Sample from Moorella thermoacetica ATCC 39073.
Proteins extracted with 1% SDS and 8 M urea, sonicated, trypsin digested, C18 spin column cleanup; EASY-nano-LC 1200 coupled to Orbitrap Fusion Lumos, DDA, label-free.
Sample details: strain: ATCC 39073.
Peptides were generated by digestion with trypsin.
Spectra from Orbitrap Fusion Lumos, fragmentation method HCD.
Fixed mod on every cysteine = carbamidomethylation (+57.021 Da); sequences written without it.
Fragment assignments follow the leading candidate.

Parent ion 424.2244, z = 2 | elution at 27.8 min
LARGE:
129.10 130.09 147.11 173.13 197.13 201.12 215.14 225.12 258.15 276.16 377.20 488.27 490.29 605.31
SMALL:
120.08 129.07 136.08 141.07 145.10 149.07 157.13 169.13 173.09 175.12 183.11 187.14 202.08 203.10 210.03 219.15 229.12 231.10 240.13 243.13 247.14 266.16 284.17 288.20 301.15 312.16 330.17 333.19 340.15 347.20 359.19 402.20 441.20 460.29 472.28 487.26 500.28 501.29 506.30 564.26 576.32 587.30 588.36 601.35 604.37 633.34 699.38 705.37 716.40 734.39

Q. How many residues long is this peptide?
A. The peptide has 7 residues.

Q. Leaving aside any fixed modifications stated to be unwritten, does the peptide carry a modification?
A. No modifications to list.

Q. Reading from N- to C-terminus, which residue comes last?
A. The residue is lysine (K).

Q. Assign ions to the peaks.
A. 147.11 y1 +K, 276.16 y2 +E, 377.20 y3 +T, 490.29 y4 +L, 243.13 b2 +EL, 129.10 y1-H2O, 130.09 y1-NH3, 258.15 y2-H2O, 359.19 y3-H2O, 472.28 y4-H2O, 587.30 y5-H2O, 225.12 b2-H2O, 340.15 b3-H2O, 215.14 a2, 330.17 a3

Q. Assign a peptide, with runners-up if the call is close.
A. ELDLTEK
Match confidence: 0.99

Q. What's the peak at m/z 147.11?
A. The ion at m/z 147.11 is y1, corresponding to the last residue (K), charge 1+.

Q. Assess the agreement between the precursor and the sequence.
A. Error in ppm: +0.9 (calculated m/z 424.2240).